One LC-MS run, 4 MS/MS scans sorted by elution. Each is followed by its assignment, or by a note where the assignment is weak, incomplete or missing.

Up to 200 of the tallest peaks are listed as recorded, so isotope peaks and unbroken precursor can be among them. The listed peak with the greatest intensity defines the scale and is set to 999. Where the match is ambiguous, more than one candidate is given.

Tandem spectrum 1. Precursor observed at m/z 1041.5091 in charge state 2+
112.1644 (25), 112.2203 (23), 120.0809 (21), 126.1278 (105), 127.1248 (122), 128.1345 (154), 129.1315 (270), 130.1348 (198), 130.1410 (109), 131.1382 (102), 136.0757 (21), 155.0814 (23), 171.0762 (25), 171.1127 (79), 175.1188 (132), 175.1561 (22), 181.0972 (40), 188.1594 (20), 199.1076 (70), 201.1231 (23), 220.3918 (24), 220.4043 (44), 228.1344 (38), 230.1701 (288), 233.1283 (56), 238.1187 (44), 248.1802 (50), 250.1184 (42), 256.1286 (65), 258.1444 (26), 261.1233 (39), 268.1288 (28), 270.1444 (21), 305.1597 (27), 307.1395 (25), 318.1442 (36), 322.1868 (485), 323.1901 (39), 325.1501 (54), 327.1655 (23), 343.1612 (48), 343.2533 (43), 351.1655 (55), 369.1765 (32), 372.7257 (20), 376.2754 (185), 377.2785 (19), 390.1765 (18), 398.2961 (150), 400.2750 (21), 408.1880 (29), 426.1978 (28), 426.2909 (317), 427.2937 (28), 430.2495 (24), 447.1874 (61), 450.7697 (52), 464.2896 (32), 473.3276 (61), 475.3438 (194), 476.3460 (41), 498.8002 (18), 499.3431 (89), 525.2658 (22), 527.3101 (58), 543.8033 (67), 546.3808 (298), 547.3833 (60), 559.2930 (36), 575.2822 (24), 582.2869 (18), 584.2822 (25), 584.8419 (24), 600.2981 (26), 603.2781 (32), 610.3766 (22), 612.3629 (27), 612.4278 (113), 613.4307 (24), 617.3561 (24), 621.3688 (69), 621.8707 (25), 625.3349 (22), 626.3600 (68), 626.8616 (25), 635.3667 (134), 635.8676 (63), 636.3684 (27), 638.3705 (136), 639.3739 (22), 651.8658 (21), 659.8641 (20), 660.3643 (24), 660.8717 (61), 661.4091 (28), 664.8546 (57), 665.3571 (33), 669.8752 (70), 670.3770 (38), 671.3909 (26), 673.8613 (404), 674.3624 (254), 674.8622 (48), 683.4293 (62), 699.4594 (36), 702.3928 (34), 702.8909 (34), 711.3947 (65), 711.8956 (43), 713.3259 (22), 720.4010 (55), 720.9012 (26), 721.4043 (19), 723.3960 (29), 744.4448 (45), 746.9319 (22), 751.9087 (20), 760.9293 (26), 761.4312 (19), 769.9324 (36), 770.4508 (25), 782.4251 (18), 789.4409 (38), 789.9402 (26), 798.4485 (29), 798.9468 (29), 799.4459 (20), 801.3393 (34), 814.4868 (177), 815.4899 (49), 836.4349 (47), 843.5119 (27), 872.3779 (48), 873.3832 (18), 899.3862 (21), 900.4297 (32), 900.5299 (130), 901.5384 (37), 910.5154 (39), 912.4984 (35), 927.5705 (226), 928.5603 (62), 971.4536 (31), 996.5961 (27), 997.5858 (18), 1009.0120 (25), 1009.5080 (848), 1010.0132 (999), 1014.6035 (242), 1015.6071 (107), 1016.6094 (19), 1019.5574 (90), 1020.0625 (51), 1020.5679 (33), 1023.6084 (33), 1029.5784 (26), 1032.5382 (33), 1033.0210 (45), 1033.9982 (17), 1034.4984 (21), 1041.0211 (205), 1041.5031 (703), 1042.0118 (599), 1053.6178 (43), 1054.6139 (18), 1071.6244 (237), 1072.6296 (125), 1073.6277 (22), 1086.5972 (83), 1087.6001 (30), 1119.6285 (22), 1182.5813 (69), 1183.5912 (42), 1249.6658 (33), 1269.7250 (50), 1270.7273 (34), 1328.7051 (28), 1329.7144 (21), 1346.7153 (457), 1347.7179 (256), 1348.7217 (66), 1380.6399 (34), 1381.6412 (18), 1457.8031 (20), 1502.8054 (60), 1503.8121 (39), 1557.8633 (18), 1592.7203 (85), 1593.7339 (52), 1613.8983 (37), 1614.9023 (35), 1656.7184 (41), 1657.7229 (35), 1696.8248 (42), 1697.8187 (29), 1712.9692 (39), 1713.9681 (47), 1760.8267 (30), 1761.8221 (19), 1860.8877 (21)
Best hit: (+229.16)-PVPDM(+15.99)DALVGEEFDFR
Confidence: uncertain, 55%
Lower-ranked matches: something else - uncertain, 45%
Annotated peaks: [(120.08, "immonium F"), (126.13, "reporter"), (127.12, "reporter"), (128.13, "reporter"), (129.13, "reporter"), (130.13, "reporter"), (130.14, "reporter"), (131.14, "reporter"), (175.12, "y1"), (230.17, "cleaved tag"), (305.16, "y2-NH3"), (322.19, "y2"), (323.19, "y2 isotope"), (398.30, "a2"), (426.29, "b2"), (427.29, "b2 isotope"), (584.28, "y4"), (610.38, "a4"), (638.37, "b4"), (639.37, "b4 isotope"), (713.33, "y5"), (721.40, "b5-CH4SO"), (836.43, "b6-CH4SO"), (899.39, "y7"), (900.43, "b6"), (1009.51, "precursor-CH4SO^2+"), (1010.01, "precursor-CH4SO^2+ isotope"), (1041.50, "precursor^2+"), (1042.01, "precursor^2+ isotope"), (1119.63, "b9-CH4SO"), (1182.58, "y10"), (1183.59, "y10 isotope"), (1380.64, "y12-CH4SO"), (1381.64, "y12-CH4SO isotope"), (1592.72, "y14-CH4SO"), (1593.73, "y14-CH4SO isotope"), (1656.72, "y14"), (1657.72, "y14 isotope"), (1696.82, "b14-CH4SO"), (1697.82, "b14-CH4SO isotope"), (1760.83, "b14"), (1761.82, "b14 isotope")]

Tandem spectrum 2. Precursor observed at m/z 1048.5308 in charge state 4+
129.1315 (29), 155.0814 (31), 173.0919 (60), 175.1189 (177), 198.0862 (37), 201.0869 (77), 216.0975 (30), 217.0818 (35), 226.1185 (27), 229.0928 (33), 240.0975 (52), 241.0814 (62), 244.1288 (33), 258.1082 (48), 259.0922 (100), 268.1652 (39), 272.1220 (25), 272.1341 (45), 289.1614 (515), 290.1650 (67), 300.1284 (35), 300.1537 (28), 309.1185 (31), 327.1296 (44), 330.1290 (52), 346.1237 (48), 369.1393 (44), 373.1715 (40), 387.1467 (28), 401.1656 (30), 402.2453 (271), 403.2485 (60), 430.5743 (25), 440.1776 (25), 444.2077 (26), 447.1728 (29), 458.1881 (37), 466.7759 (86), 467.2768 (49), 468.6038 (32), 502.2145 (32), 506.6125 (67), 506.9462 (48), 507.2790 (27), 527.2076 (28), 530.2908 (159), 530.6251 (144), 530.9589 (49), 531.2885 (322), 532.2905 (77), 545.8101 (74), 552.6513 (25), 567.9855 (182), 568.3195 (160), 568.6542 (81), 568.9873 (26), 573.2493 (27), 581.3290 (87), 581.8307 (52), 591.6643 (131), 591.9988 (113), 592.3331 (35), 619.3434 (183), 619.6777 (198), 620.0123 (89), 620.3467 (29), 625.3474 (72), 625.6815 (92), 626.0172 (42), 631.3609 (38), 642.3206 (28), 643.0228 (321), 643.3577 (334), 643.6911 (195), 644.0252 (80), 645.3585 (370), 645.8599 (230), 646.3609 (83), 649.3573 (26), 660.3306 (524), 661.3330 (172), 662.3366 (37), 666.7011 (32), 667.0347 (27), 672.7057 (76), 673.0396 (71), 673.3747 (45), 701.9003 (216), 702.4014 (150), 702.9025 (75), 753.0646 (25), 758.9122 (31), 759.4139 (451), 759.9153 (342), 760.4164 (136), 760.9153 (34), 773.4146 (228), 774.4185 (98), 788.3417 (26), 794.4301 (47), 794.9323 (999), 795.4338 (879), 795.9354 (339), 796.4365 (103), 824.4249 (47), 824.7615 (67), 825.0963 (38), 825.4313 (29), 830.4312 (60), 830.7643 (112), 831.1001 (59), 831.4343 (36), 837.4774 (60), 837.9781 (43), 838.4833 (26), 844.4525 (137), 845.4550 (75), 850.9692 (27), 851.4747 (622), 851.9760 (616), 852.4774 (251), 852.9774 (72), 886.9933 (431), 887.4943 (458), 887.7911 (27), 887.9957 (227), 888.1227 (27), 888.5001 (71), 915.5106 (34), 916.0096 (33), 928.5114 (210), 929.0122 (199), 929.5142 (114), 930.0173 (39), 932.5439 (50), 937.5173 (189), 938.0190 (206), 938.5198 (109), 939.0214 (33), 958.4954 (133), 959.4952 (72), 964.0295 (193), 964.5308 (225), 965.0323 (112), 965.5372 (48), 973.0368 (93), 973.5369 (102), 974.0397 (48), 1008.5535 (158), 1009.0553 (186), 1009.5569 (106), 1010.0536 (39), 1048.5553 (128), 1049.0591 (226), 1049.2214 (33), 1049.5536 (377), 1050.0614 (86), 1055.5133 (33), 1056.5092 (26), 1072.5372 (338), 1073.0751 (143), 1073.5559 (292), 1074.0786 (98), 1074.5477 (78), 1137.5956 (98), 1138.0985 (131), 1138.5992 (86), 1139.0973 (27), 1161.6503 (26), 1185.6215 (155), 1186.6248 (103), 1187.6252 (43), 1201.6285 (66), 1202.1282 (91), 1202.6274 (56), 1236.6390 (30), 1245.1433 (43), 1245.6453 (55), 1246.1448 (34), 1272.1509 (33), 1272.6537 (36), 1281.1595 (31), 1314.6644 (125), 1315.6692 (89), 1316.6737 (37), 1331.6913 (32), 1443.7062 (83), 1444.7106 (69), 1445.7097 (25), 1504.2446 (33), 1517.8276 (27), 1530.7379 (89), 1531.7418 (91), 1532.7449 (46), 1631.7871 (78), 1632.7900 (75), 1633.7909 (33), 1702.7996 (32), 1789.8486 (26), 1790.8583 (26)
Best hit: (+229.16)-K(+229.16)TEDSAAQIDAIATAAEQ(+0.98)QSATSEEINNAIEEINR
Confidence: favoured, 80%
Lower-ranked matches: (+229.16)-K(+229.16)TEDSAAQIDAIATAAEQQ(+0.98)SATSEEINNAIEEINR - outside chance, 10%
Annotated peaks, taking the likeliest candidate: [(129.13, "reporter"), (155.08, "int. AT-H2O"), (173.09, "int. AT"), (175.12, "y1"), (198.09, "int. QS-H2O"), (201.09, "int. AE"), (216.10, "int. QS"), (217.08, "int. SE"), (226.12, "int. ATA-H2O"), (229.09, "int. NN"), (241.08, "int. EQ(+0.98)-H2O"), (244.13, "int. ATA"), (258.11, "int. Q(+0.98)Q"), (259.09, "int. EQ(+0.98)"), (272.12, "int. AAE"), (272.13, "y2-NH3"), (289.16, "y2"), (290.17, "y2 isotope"), (300.13, "int. NNA"), (300.15, "int. IDA"), (330.13, "int. AEQ(+0.98)"), (346.12, "int. TED"), (373.17, "int. TAAE"), (401.17, "int. AAEQ(+0.98)"), (402.25, "y3"), (403.25, "y3 isotope"), (447.17, "int. TSEE"), (458.19, "int. AEQ(+0.98)Q"), (466.78, "b4^2+"), (467.28, "b4^2+ isotope"), (531.29, "y4"), (532.29, "y4 isotope"), (545.81, "b6^2+"), (581.33, "b7^2+"), (581.83, "b7^2+ isotope"), (642.32, "y5-H2O"), (645.36, "b8^2+"), (645.86, "b8^2+ isotope"), (646.36, "b8^2+ 2nd isotope"), (660.33, "y5"), (661.33, "y5 isotope"), (662.34, "y5 2nd isotope"), (701.90, "b9^2+"), (702.40, "b9^2+ isotope"), (702.90, "b9^2+ 2nd isotope"), (759.41, "b10^2+"), (759.92, "b10^2+ isotope"), (760.42, "b10^2+ 2nd isotope"), (760.92, "b10^2+ 3rd isotope"), (773.41, "y6"), (774.42, "y6 isotope"), (794.93, "b11^2+"), (795.43, "b11^2+ isotope"), (795.94, "b11^2+ 2nd isotope"), (796.44, "b11^2+ 3rd isotope"), (844.45, "y7"), (845.46, "y7 isotope"), (851.47, "b12^2+"), (851.98, "b12^2+ isotope"), (852.48, "b12^2+ 2nd isotope"), (852.98, "b12^2+ 3rd isotope"), (886.99, "b13^2+"), (887.49, "b13^2+ isotope"), (888.00, "b13^2+ 2nd isotope"), (888.50, "b13^2+ 3rd isotope"), (915.51, "b4-NH3"), (928.51, "b14-H2O^2+"), (929.01, "b14-H2O^2+ isotope"), (929.51, "b14-H2O^2+ 2nd isotope"), (930.02, "b14-H2O^2+ 3rd isotope"), (932.54, "b4"), (937.52, "b14^2+"), (938.02, "b14^2+ isotope"), (938.52, "b14^2+ 2nd isotope"), (939.02, "b14^2+ 3rd isotope"), (958.50, "y8"), (959.50, "y8 isotope"), (964.03, "b15-H2O^2+"), (964.53, "b15-H2O^2+ isotope"), (965.03, "b15-H2O^2+ 2nd isotope"), (965.54, "b15-H2O^2+ 3rd isotope"), (973.04, "b15^2+"), (973.54, "b15^2+ isotope"), (974.04, "b15^2+ 2nd isotope"), (1008.55, "b16^2+"), (1009.06, "b16^2+ isotope"), (1009.56, "b16^2+ 2nd isotope"), (1010.05, "b16^2+ 3rd isotope"), (1055.51, "y9-NH3"), (1056.51, "y9-NH3 isotope"), (1072.54, "y9"), (1073.08, "b17^2+"), (1137.60, "b18^2+"), (1138.10, "b18^2+ isotope"), (1138.60, "b18^2+ 2nd isotope"), (1139.10, "b18^2+ 3rd isotope"), (1161.65, "b7"), (1185.62, "y10"), (1186.62, "y10 isotope"), (1187.63, "y10 2nd isotope"), (1201.63, "b19^2+"), (1202.13, "b19^2+ isotope"), (1202.63, "b19^2+ 2nd isotope"), (1236.64, "b20-NH3^2+"), (1245.14, "b20^2+"), (1245.65, "b20^2+ isotope"), (1246.14, "b20^2+ 2nd isotope"), (1272.15, "b21-NH3^2+"), (1272.65, "b21-NH3^2+ isotope"), (1314.66, "y11"), (1315.67, "y11 isotope"), (1316.67, "y11 2nd isotope"), (1443.71, "y12"), (1444.71, "y12 isotope"), (1445.71, "y12 2nd isotope"), (1517.83, "b10"), (1530.74, "y13"), (1531.74, "y13 isotope"), (1532.74, "y13 2nd isotope"), (1631.79, "y14"), (1632.79, "y14 isotope"), (1633.79, "y14 2nd isotope"), (1789.85, "y16"), (1790.86, "y16 isotope")]

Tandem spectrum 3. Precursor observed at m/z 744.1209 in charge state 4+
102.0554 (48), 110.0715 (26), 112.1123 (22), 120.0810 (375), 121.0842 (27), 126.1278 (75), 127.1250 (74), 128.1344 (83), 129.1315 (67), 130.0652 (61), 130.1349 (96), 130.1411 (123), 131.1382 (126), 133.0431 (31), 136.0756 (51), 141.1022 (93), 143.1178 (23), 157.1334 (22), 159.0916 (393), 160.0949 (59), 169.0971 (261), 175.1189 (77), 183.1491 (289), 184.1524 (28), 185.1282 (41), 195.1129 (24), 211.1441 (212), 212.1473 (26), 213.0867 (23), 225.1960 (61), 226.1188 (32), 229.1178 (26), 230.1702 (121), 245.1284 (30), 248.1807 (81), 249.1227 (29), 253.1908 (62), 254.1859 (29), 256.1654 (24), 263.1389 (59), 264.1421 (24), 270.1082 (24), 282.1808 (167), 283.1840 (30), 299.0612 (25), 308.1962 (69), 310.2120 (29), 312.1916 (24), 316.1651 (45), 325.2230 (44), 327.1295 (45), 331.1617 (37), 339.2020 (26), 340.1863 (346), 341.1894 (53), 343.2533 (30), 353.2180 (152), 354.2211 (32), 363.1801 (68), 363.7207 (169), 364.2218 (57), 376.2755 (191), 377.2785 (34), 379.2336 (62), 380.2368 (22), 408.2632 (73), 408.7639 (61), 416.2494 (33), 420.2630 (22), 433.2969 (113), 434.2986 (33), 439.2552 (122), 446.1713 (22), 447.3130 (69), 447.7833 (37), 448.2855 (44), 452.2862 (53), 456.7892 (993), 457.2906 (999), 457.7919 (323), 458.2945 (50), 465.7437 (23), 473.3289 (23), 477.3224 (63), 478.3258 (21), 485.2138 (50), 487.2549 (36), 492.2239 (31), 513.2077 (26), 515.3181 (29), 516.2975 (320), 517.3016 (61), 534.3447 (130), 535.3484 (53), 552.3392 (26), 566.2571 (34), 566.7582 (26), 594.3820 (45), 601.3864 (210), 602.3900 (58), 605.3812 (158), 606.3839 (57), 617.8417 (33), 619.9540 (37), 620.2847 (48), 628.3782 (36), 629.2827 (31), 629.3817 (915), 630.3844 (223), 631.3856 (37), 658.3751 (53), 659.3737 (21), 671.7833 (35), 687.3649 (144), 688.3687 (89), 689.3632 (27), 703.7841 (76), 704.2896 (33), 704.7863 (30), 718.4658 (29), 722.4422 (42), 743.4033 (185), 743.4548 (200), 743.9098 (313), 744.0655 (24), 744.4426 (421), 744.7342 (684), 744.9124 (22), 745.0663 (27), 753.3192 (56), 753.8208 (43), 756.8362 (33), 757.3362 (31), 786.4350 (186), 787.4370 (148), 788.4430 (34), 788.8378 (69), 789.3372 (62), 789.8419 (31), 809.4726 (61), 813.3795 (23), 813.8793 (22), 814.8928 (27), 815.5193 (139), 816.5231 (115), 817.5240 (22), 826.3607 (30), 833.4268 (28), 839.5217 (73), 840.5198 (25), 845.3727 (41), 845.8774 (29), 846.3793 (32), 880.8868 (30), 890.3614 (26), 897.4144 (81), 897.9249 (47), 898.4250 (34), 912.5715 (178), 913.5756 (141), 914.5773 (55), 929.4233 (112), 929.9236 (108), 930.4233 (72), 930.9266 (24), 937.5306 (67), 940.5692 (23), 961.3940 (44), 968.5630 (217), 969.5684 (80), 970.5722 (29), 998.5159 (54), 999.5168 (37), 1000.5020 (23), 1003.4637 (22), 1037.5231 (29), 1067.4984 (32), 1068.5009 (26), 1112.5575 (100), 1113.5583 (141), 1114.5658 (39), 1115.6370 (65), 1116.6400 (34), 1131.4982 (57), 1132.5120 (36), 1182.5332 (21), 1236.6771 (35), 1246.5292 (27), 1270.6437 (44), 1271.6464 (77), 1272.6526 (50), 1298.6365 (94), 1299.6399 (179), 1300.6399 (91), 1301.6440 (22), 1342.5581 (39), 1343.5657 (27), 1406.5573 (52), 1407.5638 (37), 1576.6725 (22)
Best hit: (+229.16)-TAGGIPIEFPAIAVC(+57.02)DGLAM(+15.99)NHEGMR selected as M+1
Confidence: secure, 99%
Annotated peaks: [(102.06, "immonium E"), (110.07, "immonium H"), (120.08, "immonium F"), (121.08, "immonium F isotope"), (126.13, "reporter"), (127.13, "reporter"), (128.13, "reporter"), (129.13, "reporter"), (130.13, "reporter"), (130.14, "reporter"), (131.14, "reporter"), (133.04, "immonium C(cam)"), (175.12, "y1"), (230.17, "cleaved tag"), (256.17, "int. AIA"), (282.18, "int. PAI"), (283.18, "int. PAI isotope"), (316.17, "int. FPA"), (340.19, "int. PIE"), (341.19, "int. PIE isotope"), (353.22, "int. PAIA"), (354.22, "int. PAIA isotope"), (363.18, "y3"), (446.17, "int. AVC(+57.02)D"), (452.29, "int. PAIAV"), (487.25, "int. PIEF"), (492.22, "y4"), (516.30, "b4"), (517.30, "b4 isotope"), (566.26, "y10^2+"), (566.76, "y10^2+ isotope"), (601.39, "a5"), (602.39, "a5 isotope"), (619.95, "y17^3+"), (620.28, "y17^3+ isotope"), (629.28, "y5"), (629.38, "b5"), (630.38, "b5 isotope"), (631.39, "b5 2nd isotope"), (671.78, "y12-CH4SO^2+"), (703.78, "y12^2+"), (704.29, "y12^2+ isotope"), (704.79, "y12^2+ 2nd isotope"), (753.32, "y13^2+"), (753.82, "y13^2+ isotope"), (756.84, "y14-CH4SO^2+"), (757.34, "y14-CH4SO^2+ isotope"), (788.84, "y14^2+"), (789.34, "y14^2+ isotope"), (789.84, "y14^2+ 2nd isotope"), (813.38, "y15-CH4SO^2+"), (813.88, "y15-CH4SO^2+ isotope"), (826.36, "y7-CH4SO"), (839.52, "b7"), (840.52, "b7 isotope"), (845.37, "y15^2+"), (845.88, "y15^2+ isotope"), (846.38, "y15^2+ 2nd isotope"), (880.89, "y16^2+"), (890.36, "y7"), (929.42, "y17^2+"), (929.92, "y17^2+ isotope"), (930.42, "y17^2+ 2nd isotope"), (930.93, "y17^2+ 3rd isotope"), (940.57, "a8"), (961.39, "y8"), (968.56, "b8"), (969.57, "b8 isotope"), (970.57, "b8 2nd isotope"), (1067.50, "y10-CH4SO"), (1068.50, "y10-CH4SO isotope"), (1115.64, "b9"), (1116.64, "b9 isotope"), (1131.50, "y10"), (1182.53, "y11-CH4SO"), (1246.53, "y11"), (1342.56, "y12-CH4SO"), (1343.57, "y12-CH4SO isotope"), (1406.56, "y12"), (1407.56, "y12 isotope"), (1576.67, "y14")]

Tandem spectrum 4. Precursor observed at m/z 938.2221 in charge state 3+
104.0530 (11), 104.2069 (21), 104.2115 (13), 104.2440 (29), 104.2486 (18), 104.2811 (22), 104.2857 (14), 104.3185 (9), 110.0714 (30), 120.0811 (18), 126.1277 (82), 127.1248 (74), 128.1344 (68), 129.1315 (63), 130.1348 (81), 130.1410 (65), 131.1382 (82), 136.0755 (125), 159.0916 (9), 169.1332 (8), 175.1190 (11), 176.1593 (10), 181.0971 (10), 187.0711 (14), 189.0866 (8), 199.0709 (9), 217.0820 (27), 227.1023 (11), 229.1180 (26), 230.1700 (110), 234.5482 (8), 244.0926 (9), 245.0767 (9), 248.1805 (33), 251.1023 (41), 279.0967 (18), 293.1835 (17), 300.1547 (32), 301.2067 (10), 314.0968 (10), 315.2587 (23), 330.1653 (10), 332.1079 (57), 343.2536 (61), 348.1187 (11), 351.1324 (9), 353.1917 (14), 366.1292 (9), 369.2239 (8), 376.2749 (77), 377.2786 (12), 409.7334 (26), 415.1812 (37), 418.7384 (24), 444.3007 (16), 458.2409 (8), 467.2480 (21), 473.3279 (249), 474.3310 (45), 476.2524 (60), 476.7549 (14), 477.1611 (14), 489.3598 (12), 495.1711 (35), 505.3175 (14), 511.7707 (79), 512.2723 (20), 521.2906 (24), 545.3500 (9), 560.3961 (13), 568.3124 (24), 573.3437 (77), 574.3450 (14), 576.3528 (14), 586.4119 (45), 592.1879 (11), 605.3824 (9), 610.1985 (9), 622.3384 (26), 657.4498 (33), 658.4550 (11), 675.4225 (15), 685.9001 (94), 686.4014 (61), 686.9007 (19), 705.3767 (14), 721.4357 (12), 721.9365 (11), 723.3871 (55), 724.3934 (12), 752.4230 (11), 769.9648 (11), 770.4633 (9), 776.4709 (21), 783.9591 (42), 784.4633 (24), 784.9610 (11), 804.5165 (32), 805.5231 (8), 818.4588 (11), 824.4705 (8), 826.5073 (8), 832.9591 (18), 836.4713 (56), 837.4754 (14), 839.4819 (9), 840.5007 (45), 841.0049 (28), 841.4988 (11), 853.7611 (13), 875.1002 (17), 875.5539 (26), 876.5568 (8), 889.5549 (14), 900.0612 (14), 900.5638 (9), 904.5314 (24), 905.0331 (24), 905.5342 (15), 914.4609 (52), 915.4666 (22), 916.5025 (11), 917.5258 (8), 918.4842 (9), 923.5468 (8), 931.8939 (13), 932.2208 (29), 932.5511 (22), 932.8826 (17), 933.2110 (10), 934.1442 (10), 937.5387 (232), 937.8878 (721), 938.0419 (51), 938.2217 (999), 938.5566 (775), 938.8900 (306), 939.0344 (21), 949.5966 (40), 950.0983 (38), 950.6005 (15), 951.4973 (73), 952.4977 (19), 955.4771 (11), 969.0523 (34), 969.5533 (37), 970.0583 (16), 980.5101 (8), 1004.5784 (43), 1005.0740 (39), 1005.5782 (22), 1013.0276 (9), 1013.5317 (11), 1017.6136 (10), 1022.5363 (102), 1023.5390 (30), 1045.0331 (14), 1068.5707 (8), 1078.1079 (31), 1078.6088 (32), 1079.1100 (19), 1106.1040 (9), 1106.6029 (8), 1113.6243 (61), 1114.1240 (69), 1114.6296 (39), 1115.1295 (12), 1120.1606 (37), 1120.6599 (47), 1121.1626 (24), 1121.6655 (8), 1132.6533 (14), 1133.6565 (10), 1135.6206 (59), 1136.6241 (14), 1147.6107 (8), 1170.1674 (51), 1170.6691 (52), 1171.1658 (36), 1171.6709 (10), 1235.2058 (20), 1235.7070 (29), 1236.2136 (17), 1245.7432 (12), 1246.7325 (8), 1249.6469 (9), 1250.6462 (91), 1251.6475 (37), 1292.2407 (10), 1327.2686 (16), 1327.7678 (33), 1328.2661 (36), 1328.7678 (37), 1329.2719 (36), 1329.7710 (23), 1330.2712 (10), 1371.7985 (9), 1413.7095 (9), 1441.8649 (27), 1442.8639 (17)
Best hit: (+229.16)-ITEPEDVK(+229.16)PVLQEAFALPK(+229.16) selected as M+1
Confidence: secure, 99%
Annotated peaks: [(120.08, "immonium F"), (126.13, "reporter"), (127.12, "reporter"), (128.13, "reporter"), (129.13, "reporter"), (130.13, "reporter"), (130.14, "reporter"), (131.14, "reporter"), (217.08, "int. ED-CO"), (227.10, "int. EP"), (230.17, "cleaved tag"), (245.08, "int. ED"), (315.26, "a1"), (343.25, "b1"), (376.27, "y1"), (377.28, "y1 isotope"), (444.30, "b2"), (473.33, "y2"), (474.33, "y2 isotope"), (545.35, "a3"), (573.34, "b3"), (574.35, "b3 isotope"), (586.41, "y3"), (657.45, "y4"), (658.46, "y4 isotope"), (685.90, "b8^2+"), (686.40, "b8^2+ isotope"), (686.90, "b8^2+ 2nd isotope"), (721.44, "y11^2+"), (721.94, "y11^2+ isotope"), (783.96, "b10^2+"), (784.46, "b10^2+ isotope"), (784.96, "b10^2+ 2nd isotope"), (804.52, "y5"), (805.52, "y5 isotope"), (840.50, "b11^2+"), (841.00, "b11^2+ isotope"), (875.55, "y6"), (876.56, "y6 isotope"), (900.06, "y12^2+"), (900.56, "y12^2+ isotope"), (904.53, "b12^2+"), (905.03, "b12^2+ isotope"), (905.53, "b12^2+ 2nd isotope"), (914.46, "b6"), (915.47, "b6 isotope"), (937.89, "precursor^3+"), (938.22, "precursor^3+ isotope"), (938.56, "precursor^3+ 2nd isotope"), (938.89, "precursor^3+ 3rd isotope"), (949.60, "y13^2+"), (950.10, "y13^2+ isotope"), (950.60, "y13^2+ 2nd isotope"), (969.05, "b13^2+"), (969.55, "b13^2+ isotope"), (970.06, "b13^2+ 2nd isotope"), (1078.11, "b15^2+"), (1078.61, "b15^2+ isotope"), (1079.11, "b15^2+ 2nd isotope"), (1113.62, "b16^2+"), (1114.12, "b16^2+ isotope"), (1114.63, "b16^2+ 2nd isotope"), (1115.13, "b16^2+ 3rd isotope"), (1120.16, "y16^2+"), (1120.66, "y16^2+ isotope"), (1121.16, "y16^2+ 2nd isotope"), (1121.67, "y16^2+ 3rd isotope"), (1132.65, "y8"), (1133.66, "y8 isotope"), (1170.17, "b17^2+"), (1170.67, "b17^2+ isotope"), (1171.17, "b17^2+ 2nd isotope"), (1171.67, "b17^2+ 3rd isotope"), (1235.21, "y18^2+"), (1235.71, "y18^2+ isotope"), (1236.21, "y18^2+ 2nd isotope"), (1245.74, "y9"), (1441.86, "y11"), (1442.86, "y11 isotope")]

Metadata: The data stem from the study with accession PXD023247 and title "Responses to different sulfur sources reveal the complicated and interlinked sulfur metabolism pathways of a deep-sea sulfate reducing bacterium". The sample under study is from Oceanidesulfovibrio marinus. Cells lysed by sonication in 8 M urea; reduced, alkylated, trypsin digested; TMT labelled, pooled; high-pH reverse-phase fractionation; nanoLC-MS/MS on Q Exactive Plus, NSI positive mode, data-dependent acquisition. The sample: run type: fraction series; strain: CS1; material: cells. The digestion used trypsin. Fragmentation was carried out by HCD, with Q Exactive Plus as the instrument.